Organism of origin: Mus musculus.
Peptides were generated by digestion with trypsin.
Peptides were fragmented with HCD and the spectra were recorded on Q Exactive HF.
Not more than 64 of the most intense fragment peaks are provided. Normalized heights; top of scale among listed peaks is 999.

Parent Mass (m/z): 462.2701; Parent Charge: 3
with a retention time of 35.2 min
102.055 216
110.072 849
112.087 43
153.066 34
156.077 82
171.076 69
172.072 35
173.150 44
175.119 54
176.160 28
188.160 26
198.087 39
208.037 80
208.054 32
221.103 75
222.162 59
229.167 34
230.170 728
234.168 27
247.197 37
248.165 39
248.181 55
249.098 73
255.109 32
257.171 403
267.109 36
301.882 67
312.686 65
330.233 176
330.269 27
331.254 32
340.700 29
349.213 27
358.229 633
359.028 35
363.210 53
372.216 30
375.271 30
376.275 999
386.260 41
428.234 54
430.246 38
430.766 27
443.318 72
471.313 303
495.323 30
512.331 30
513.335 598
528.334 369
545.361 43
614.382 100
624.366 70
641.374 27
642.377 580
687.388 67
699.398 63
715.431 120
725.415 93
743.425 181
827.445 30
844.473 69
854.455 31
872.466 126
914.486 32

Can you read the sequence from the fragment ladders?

With a charge of 3+, the precursor at m/z 462.2701 amounts to 1383.788 Da as a neutral molecule.

For the y series, read from the C-terminus and start from water plus a proton (19.018):
y1 376.275: +357.257 = K(+229.16)
y2 513.335: +137.060 = H
y? 914.486: +401.151 = unidentified residues
Beyond the last y ion, up to the whole peptide (MH+): 470.31 = a gap consistent with L/I + Q, after taking off the terminal +229.16

b series, read from the N-terminus, beginning at a proton (1.007):
b1 358.229: +357.222 = Q with the terminal +229.16
b2 471.313: +113.084 = L/I
b3 528.334: +57.021 = G
b4 642.377: +114.043 = N
b5 743.425: +101.048 = T
b6 872.466: +129.041 = E
From the last b ion up to MH+ less water: 494.32 = a gap consistent with H + K(+229.16)

Matched peptide: [TMT6plex]-QIGNTEHK[TMT6plex]. Calculated mass: 1383.788 Da. Note that the steps do not separate L from I.

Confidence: firm
Interpreted peaks: y1+ 376.275 | y2+ 513.335 | y2++ 257.171 | y4++ 372.216 | y6+ 914.486 | b1+ 358.229 | b2+ 471.313 | b3+ 528.334 | b4+ 642.377 | b5+ 743.425 | b6+ 872.466 | y2-H2O+ 495.323 | y3-H2O++ 312.686 | y4-H2O++ 363.210 | b4-H2O+ 624.366 | b5-H2O+ 725.415 | b6-H2O+ 854.455 | a1+ 330.233 | a2+ 443.318 | a4+ 614.382 | a5+ 715.431 | a6+ 844.473 | int(GN) 172.072 | int(EH-H2O) 249.098 | int(EH) 267.109 | E immonium 102.055 | H immonium 110.072 | cleaved tag 230.170